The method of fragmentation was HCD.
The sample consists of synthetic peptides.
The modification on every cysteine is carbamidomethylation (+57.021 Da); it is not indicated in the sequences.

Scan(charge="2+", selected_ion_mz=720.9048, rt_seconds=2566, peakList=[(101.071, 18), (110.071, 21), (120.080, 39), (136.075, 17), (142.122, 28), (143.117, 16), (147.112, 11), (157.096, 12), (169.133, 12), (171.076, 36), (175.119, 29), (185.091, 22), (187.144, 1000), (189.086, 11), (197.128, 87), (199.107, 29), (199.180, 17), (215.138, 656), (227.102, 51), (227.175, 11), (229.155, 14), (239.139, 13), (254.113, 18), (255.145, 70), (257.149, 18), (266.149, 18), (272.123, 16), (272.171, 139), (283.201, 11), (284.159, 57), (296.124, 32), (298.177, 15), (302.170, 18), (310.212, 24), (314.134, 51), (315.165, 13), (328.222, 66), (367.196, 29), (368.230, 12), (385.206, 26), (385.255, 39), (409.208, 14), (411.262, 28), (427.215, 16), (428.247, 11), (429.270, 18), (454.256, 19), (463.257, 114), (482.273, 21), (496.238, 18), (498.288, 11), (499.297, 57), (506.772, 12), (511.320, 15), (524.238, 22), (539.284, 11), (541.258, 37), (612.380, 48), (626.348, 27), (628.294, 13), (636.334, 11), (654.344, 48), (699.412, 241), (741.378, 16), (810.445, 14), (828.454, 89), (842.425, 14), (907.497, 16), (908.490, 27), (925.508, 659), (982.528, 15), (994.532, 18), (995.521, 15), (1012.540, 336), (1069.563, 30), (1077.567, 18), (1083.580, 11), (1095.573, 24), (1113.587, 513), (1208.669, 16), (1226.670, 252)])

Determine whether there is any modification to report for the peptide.
No, there is none to report.

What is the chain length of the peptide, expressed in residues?
It contains 13 residues.

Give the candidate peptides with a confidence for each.
  TIITSPESLNLPR - 0.99

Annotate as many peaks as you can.
175.12  y1
272.17  y2
385.26  y3
499.30  y4
612.38  y5
699.41  y6
828.45  y7
925.51  y8
463.26  y8^2+
1012.54  y9
506.77  y9^2+
1113.59  y10
1226.67  y11
215.14  b2
328.22  b3
429.27  b4
255.15  y2-NH3
368.23  y3-NH3
482.27  y4-NH3
810.45  y7-H2O
907.50  y8-H2O
454.26  y8-H2O^2+
994.53  y9-H2O
995.52  y9-NH3
1095.57  y10-H2O
1208.67  y11-H2O
197.13  b2-H2O
310.21  b3-H2O
411.26  b4-H2O
498.29  b5-H2O
187.14  a2
157.10  internal-SP-CO
171.08  internal-TS-H2O
185.09  internal-SP
189.09  internal-TS
199.11  internal-PE-CO
199.18  internal-II-CO
227.10  internal-PE
227.18  internal-II
284.16  internal-ITS-H2O
296.12  internal-SPE-H2O
302.17  internal-ITS
314.13  internal-SPE
315.17  internal-SLN
427.22  internal-PESL
428.25  internal-SLNL
541.26  internal-PESLN
654.34  internal-PESLNL

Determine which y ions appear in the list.
y1, y2, y3, y4, y5, y6, y7, y8, y9, y10 and y11.

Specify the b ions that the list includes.
b2, b3 and b4.

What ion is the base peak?
Ion a2 is the peak at m/z 187.144: the first 2 residues (TI), charge 1+, minus CO.